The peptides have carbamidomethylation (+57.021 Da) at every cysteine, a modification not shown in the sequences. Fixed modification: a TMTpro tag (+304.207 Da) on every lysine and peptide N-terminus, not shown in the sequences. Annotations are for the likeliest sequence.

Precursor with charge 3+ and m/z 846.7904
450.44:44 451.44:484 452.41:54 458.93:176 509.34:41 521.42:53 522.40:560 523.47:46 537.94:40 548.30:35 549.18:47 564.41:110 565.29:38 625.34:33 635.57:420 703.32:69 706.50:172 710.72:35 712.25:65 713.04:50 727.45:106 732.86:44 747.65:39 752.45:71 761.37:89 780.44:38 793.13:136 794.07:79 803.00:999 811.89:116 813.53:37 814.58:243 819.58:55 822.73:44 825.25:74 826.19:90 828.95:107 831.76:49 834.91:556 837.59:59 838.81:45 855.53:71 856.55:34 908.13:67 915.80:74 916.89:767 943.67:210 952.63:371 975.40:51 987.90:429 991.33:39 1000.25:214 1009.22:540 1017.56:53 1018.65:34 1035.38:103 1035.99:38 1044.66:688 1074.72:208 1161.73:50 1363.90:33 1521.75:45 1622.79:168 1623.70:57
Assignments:
mz,ion
451.44,y1 +K
522.40,y2 +A
635.57,y3 +I
706.50,y4 +A
819.58,y5 +L
458.93,y6^2 +P
548.30,b3 +N[Deamidated]GA
975.40,b7
1074.72,b8 +V
1161.73,b9 +S
1363.90,b11 +SD
1521.75,b13 +GT
761.37,b13^2
1622.79,b14 +T
811.89,b14^2
1009.22,b18^2
1044.66,b19^2 +A
752.45,b13-18^2
803.00,b14-18^2
908.13,b16-18^2
1000.25,b18-18^2
916.89,y6 or b16^2
943.67,b17-18^2 or y16-18^2
952.63,y16^2 or b17^2
452.41,y1 iso1
523.47,y2 iso1
1623.70,b14 iso1
Best match: N[Deamidated]GASPNEVSSDGTTPLAIAK, very likely, 90%; or NGASPN[Deamidated]EVSSDGTTPLAIAK, long shot, 5%
Same sequence; the site is what is uncertain.
Modifications: deamidation on N1; Theoretical neutral mass: 2537.3470 Da; Explained intensity: 68%; Cleavages seen: 12 of 19; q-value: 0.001; Source protein: Ankyrin-1 (ANK1, P16157); Taxon: Homo sapiens; Precursor neutral mass: 2537.349 Da

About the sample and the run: The analysed material came from Homo sapiens. Conditions of this sample: material: cultured cells; health: pancreatic ductal adenocarcinoma (KRAS mutant); extract: total peptides (global proteome); multiplexed conditions: SCH772984 1 uM vs vehicle (DMSO), 1 h and 24 h; fraction: 15. Proteins were subjected to digestion with trypsin. The mass spectrometer used was Orbitrap Fusion Lumos, with CID as the fragmentation method. MS2 resolution: low (0.5 m/z tolerance).